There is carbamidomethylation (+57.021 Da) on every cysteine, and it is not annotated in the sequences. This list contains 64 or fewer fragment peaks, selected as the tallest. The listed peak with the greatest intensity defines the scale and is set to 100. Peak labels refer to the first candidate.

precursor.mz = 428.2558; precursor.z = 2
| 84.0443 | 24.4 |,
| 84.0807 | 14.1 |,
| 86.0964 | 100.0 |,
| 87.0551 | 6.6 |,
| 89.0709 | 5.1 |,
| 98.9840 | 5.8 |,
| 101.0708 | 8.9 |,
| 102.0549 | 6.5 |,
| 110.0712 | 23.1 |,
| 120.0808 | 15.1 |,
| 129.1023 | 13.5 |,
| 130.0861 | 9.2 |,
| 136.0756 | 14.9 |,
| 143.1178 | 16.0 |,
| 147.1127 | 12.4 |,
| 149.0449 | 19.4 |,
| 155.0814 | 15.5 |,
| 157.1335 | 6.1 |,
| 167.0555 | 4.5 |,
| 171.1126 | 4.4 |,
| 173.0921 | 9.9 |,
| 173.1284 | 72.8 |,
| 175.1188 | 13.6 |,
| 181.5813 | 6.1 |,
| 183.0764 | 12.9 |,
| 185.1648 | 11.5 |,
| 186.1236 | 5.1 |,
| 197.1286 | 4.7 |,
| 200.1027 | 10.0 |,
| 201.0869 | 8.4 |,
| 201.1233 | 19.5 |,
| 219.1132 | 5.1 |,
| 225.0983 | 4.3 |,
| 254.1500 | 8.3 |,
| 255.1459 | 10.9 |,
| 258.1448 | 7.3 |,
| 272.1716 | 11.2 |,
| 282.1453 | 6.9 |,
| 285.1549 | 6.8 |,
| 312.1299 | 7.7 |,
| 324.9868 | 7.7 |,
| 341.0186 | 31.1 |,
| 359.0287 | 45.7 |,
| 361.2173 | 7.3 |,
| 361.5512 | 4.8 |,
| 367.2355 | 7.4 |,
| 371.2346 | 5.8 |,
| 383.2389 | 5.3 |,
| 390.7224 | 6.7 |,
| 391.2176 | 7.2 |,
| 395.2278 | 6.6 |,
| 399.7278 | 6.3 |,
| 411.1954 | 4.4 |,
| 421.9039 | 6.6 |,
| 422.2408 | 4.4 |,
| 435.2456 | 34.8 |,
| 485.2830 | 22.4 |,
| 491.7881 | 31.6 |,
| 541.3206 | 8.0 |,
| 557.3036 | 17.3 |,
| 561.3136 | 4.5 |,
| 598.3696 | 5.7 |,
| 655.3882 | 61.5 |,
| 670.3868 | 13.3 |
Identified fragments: y1 +R (175.1188), y2 +P (272.1716), y4 +NV (485.2830), y5 +I (598.3696), y6 +G (655.3882), b2 +SL (201.1233), b3 +G (258.1448), y2-NH3 (255.1459), a2 (173.1284), GIN internal (285.1549), imm(L/I) (86.0964), imm(N) (87.0551)
Top hit: SLGINVPR (confidence 98%)
Molecular formula: C37H66N12O11
Calculated monoisotopic mass: 854.4974 Da
Matched intensity: 37%
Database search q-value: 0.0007
Protein's organism: Homo sapiens
Residues whose order the peaks leave open: S1-L2, N5-V6

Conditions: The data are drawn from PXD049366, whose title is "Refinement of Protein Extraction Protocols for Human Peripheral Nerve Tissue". Material from Homo sapiens was analysed. Sample details: material: sural nerve tissue, fresh frozen; extract: RIPA buffer then 8 M urea, Bullet Blender; dose: 4700 µg tissue. Proteolytic enzyme: trypsin. The fragmentation method was HCD, and the measurements were made on Orbitrap Eclipse.